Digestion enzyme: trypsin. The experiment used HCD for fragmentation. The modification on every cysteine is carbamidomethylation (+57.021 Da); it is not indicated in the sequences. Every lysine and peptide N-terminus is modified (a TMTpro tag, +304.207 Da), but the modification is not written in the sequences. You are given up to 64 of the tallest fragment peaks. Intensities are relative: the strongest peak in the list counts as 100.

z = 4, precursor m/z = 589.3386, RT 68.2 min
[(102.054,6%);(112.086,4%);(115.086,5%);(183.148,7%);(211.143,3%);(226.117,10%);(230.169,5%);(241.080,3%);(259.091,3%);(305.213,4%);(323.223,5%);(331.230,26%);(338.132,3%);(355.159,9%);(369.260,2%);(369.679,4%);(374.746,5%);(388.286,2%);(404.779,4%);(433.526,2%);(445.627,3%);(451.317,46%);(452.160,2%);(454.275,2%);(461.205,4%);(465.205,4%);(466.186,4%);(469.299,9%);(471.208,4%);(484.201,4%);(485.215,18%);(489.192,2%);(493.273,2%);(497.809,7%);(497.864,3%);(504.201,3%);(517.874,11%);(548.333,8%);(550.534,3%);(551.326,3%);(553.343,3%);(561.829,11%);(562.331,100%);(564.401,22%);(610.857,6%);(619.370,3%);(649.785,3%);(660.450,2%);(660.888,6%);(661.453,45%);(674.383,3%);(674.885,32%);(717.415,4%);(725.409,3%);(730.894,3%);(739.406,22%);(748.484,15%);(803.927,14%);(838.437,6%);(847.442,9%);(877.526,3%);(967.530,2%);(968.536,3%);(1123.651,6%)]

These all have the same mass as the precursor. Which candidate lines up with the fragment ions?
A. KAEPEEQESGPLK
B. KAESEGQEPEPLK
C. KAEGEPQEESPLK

C
b and y ions matched: 8 for A, 8 for B and 18 for C.

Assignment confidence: firm, 99%
Marked peaks:
  451.317 y1
  564.401 y2
  661.453 y3
  331.230 y3(2+)
  748.484 y4
  374.746 y4(2+)
  877.526 y5
  369.260 b1(2+)
  404.779 b2(2+)
  469.299 b3(2+)
  497.809 b4(2+)
  1123.651 b5
  562.331 b5(2+)
  610.857 b6(2+)
  674.885 b7(2+)
  739.406 b8(2+)
  803.927 b9(2+)
  847.442 b10(2+)
  730.894 b8-NH3(2+)
  838.437 b10-H2O(2+)
  183.148 internal PL-CO
  211.143 internal PL
  226.117 internal PQ
  241.080 internal EE-H2O
  259.091 internal EE
  355.159 internal EPQ
  484.201 internal EPQE
  102.054 imm. E
  305.213 tag ion